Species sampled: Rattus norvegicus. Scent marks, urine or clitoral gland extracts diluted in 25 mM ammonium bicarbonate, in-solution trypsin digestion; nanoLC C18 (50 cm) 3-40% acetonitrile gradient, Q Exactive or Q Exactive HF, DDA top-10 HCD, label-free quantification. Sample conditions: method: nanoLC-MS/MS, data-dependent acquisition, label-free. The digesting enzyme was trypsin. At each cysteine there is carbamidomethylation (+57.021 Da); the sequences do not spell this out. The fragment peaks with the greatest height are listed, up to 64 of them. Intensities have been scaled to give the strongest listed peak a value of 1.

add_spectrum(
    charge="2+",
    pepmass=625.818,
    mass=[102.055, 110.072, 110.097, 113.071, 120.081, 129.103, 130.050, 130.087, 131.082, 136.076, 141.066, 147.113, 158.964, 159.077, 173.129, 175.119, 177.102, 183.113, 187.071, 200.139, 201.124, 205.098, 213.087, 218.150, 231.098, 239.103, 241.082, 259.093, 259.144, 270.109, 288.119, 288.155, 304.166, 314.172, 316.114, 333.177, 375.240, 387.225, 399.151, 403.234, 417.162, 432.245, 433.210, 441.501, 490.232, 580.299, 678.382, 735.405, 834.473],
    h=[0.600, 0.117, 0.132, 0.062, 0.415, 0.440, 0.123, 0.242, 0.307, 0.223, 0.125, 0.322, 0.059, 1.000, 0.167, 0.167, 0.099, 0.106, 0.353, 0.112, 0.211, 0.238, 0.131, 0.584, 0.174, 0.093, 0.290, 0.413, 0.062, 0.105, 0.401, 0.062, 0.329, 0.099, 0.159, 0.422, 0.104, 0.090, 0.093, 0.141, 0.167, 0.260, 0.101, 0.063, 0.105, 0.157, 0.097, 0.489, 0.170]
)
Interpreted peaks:
y(1) +K 147.113
y(2) +A 218.150
y(3) +D 333.177
y(4) +V 432.245
y(6) +FV 678.382
y(7) +G 735.405
y(8) +V 834.473
b(2) +TG 159.077
b(3) +E 288.119
b(4) +E 417.162
y(1)-H2O 129.103
y(1)-NH3 130.087
y(2)-H2O 200.139
y(2)-NH3 201.124
b(2)-H2O 141.066
b(3)-H2O 270.109
b(4)-H2O 399.151
a(2) 131.082
internal GF-CO 177.102
internal GE 187.071
internal GF 205.098
internal EE-CO 231.098
internal EE-H2O 241.082
internal EE 259.093
internal VGF 304.166
internal VVD 314.172
internal GEE 316.114
internal VGFV 403.234
internal EVGF 433.210
imm E 102.055
imm F 120.081
Best hit: TGEEVGFVVDAK
Est. probability: 99%
Mods: none
Elemental formula: C55H87N13O20
Calculated mass: 1249.6190 Da
Cleavages seen: 9 of 11
Taxon: Rattus norvegicus